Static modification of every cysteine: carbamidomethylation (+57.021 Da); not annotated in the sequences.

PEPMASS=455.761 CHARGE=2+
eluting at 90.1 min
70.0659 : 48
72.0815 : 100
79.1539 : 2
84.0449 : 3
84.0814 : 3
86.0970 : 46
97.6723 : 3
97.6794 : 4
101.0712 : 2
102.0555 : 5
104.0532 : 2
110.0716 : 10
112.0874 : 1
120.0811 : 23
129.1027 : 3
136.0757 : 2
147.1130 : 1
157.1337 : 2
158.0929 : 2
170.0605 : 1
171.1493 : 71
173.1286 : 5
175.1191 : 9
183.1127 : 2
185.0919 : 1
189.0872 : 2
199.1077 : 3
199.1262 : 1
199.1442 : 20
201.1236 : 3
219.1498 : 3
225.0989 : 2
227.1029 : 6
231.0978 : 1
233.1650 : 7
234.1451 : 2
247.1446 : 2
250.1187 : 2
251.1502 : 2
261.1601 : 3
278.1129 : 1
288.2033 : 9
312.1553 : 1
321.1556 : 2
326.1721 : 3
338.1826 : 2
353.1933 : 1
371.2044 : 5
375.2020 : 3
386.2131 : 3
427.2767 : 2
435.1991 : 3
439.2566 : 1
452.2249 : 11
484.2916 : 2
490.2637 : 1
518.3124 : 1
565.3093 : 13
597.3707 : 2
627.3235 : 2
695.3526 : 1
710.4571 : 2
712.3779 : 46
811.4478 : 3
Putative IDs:
1) VVFLNYR (prob. 99%)
Modifications: none | Chemical formula: C44H67N11O10 | Calculated mass: 909.5072 Da
Annotated peaks:
  175.1191 y1
  338.1826 y2
  452.2249 y3
  565.3093 y4
  712.3779 y5
  811.4478 y6
  199.1442 b2
  158.0929 y1-NH3
  321.1556 y2-NH3
  435.1991 y3-NH3
  695.3526 y5-NH3
  171.1493 a2
  219.1498 VF-CO internal
  233.1650 FL-CO internal
  247.1446 VF internal
  250.1187 NY-CO internal
  261.1601 FL internal
  278.1129 NY internal
  375.2020 FLN internal
  72.0815 imm. V
  86.0970 imm. L/I
  112.0874 imm. R-NH3
  120.0811 imm. F
  136.0757 imm. Y

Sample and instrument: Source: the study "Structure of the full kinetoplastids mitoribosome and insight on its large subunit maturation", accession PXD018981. The study's record names Leishmania tarentolae and Trypanosoma cruzi cruzi. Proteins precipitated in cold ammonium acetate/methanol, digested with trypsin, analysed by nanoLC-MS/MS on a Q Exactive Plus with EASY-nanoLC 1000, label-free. Peptides were produced with trypsin as the protease. Fragmentation | HCD.